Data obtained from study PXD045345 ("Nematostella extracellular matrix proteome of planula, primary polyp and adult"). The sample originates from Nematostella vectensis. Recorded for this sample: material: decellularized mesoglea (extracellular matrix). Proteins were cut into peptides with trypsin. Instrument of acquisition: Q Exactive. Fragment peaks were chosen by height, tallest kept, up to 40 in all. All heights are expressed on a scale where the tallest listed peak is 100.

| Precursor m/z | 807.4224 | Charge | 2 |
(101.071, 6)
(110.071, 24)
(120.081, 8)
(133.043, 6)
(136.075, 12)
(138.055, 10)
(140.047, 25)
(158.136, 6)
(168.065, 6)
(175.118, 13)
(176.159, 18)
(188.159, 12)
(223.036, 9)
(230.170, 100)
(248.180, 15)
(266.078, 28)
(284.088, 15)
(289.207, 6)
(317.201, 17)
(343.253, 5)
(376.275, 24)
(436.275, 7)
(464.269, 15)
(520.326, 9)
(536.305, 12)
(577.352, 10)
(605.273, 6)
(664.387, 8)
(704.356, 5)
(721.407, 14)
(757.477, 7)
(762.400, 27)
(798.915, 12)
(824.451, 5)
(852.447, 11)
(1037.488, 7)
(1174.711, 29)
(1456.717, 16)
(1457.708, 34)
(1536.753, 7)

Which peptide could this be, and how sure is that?
(tmt)-SFLSGMPEC(cam)K(tmt)
Confidence: 0.99

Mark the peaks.
y1 +K(tmt) 376.275, y2 +C(cam) 536.305, y4 +PE 762.400, y7 +SGM 1037.488, b1 +(tmt)-S 317.201, b2 +F 464.269, b3 +L 577.352, b4 +S 664.387, b5 +G 721.407, b6 +M 852.447, a1 289.207, a2 436.275, a6 824.451, precursor-NH3^2 798.915, immonium F 120.081, immonium C(cam) 133.043, intact tag 230.170

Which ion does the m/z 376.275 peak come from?
The ion observed at m/z 376.275 is y1. It represents the last residue (K), charge 1+.

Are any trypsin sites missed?
Missed cleavages: none.